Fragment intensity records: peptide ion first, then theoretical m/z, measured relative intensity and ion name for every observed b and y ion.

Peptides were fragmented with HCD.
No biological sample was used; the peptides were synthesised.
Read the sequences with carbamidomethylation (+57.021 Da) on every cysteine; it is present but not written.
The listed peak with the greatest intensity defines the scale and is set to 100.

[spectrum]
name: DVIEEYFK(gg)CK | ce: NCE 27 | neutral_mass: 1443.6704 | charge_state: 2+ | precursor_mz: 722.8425
idx	Ion m/z	Abund	annotation
1	147.113	5	y1
2	215.103	56	b2
3	307.143	16	y2
4	328.187	27	b3
5	457.229	16	b4
6	494.731	2	y6 2+
7	549.281	24	y3
8	559.253	7	y7 2+
9	586.272	13	b5
10	615.795	44	y8 2+
11	665.329	2	y9 2+
12	696.350	40	y4
13	749.335	6	b6
14	859.413	54	y5
15	896.404	3	b7
16	988.456	70	y6
17	1117.498	100	y7
18	1138.542	2	b8
19	1230.582	31	y8
20	1298.572	1	b9

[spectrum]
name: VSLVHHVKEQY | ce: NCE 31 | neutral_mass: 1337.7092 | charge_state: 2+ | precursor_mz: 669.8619
idx	Ion m/z	Abund	annotation
1	182.081	44	y1
2	187.108	51	b2
3	300.192	60	b3
4	310.140	39	y2
5	399.260	19	b4
6	402.206	16	y6 2+
7	439.182	11	y3
8	450.774	19	b8 2+
9	470.735	96	y7 2+
10	515.296	33	b9 2+
11	520.270	33	y8 2+
12	536.319	68	b5
13	567.277	91	y4
14	576.812	30	y9 2+
15	579.325	77	b10 2+
16	620.328	63	y10 2+
17	666.346	54	y5
18	673.378	95	b6
19	772.446	74	b7
20	803.405	100	y6
21	900.541	21	b8
22	940.464	95	y7
23	1029.584	16	b9
24	1039.532	23	y8
25	1152.616	11	y9
26	1157.643	4	b10
27	1239.648	9	y10

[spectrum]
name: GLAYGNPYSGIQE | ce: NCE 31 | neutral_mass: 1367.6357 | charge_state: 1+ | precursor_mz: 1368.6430
idx	Ion m/z	Abund	annotation
1	171.113	4	b2
2	242.150	12	b3
3	276.119	20	y2
4	533.257	13	y5
5	576.278	8	b6
6	673.330	5	b7
7	696.320	6	y6
8	793.373	100	y7
9	836.394	9	b8
10	907.416	4	y8
11	923.426	11	b9
12	980.447	9	b10
13	1093.531	9	b11

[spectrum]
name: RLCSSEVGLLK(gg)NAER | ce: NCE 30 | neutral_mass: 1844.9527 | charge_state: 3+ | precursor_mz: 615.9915
idx	Ion m/z	Abund	annotation
1	175.119	17	y1
2	270.192	2	b2
3	304.162	8	y2
4	366.193	16	y5 2+
5	367.169	5	b6 2+
6	375.199	12	y3
7	416.703	7	b7 2+
8	422.735	40	y6 2+
9	430.223	4	b3
10	445.213	20	b8 2+
11	479.277	16	y7 2+
12	489.242	66	y4
13	501.755	6	b9 2+
14	507.788	15	y8 2+
15	517.255	6	b4
16	557.322	8	y9 2+
17	604.287	13	b5
18	665.360	1	y11 2+
19	679.366	4	b11 2+
20	731.379	100	y5
21	733.330	91	b6
22	736.388	1	b12 2+
23	771.906	2	b13 2+
24	832.398	27	b7
25	844.464	71	y6
26	889.420	95	b8
27	957.548	15	y7
28	1002.504	58	b9
29	1014.569	44	y8
30	1113.637	5	y9
31	1115.588	20	b10

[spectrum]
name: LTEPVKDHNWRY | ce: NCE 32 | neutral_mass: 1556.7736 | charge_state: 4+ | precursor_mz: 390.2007
idx	Ion m/z	Abund	annotation
1	182.081	4	y1
2	215.139	4	b2
3	338.182	11	y2
4	388.185	19	y5 2+
5	405.540	28	y9 3+
6	445.699	10	y6 2+
7	509.746	72	y7 2+
8	517.767	6	b9 2+
9	524.262	28	y3
10	559.281	48	y8 2+
11	607.807	100	y9 2+
12	638.305	44	y4
13	775.363	56	y5
14	890.390	47	y6
15	1018.485	37	y7
16	1117.554	6	y8

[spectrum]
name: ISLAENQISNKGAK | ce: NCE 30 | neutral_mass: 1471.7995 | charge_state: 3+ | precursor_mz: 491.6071
idx	Ion m/z	Abund	annotation
1	147.113	24	y1
2	201.123	100	b2
3	218.150	7	y2
4	275.171	32	y3
5	314.207	6	b3
6	385.245	10	b4
7	480.267	13	y9 2+
8	514.287	13	b5
9	517.309	26	y5
10	544.788	16	y10 2+
11	580.307	40	y11 2+
12	604.341	4	y6
13	628.330	7	b6
14	636.849	26	y12 2+
15	680.365	43	y13 2+
16	959.527	43	y9
17	1088.569	28	y10
18	1159.607	21	y11